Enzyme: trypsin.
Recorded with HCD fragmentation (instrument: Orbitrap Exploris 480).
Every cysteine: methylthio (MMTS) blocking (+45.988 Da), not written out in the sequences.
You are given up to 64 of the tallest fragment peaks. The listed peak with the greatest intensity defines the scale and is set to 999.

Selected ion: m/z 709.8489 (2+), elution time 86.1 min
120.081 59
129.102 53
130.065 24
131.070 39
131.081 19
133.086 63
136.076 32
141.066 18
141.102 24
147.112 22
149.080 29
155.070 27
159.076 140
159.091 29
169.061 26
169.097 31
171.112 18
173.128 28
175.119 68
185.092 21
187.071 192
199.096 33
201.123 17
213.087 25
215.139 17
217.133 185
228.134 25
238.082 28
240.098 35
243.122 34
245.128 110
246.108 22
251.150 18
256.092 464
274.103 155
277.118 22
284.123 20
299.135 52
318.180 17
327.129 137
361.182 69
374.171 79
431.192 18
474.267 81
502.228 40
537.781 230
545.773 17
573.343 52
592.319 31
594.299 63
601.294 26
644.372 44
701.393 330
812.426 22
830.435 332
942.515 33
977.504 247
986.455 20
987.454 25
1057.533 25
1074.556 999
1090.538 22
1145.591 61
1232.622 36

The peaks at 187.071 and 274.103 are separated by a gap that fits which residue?
Observed difference: 87.032. Matching residue: serine (S). Residue mass: 87.032.

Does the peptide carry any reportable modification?
No reportable modification.

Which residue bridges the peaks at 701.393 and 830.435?
Delta = 129.042; match: glutamate (E) (residue mass 129.043).

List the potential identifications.
DASAPFEGAVLGER (99%)

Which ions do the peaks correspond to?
{"120.081": "immonium F", "141.102": "internal AP-CO", "159.076": "a2", "169.061": "b2-H2O", "169.097": "internal AP", "171.112": "internal AV", "175.119": "y1", "187.071": "b2", "217.133": "internal PF-CO", "228.134": "internal GAV", "245.128": "internal PF", "246.108": "a3", "256.092": "b3-H2O", "274.103": "b3", "277.118": "internal FE", "327.129": "b4-H2O", "361.182": "y3", "374.171": "internal PFE", "431.192": "internal PFEG", "474.267": "y4", "502.228": "internal PFEGA", "537.781": "y10++", "601.294": "internal PFEGAV", "644.372": "y6", "701.393": "y7", "812.426": "y8-H2O", "830.435": "y8", "977.504": "y9", "1057.533": "y10-NH3", "1074.556": "y10", "1145.591": "y11", "1232.622": "y12"}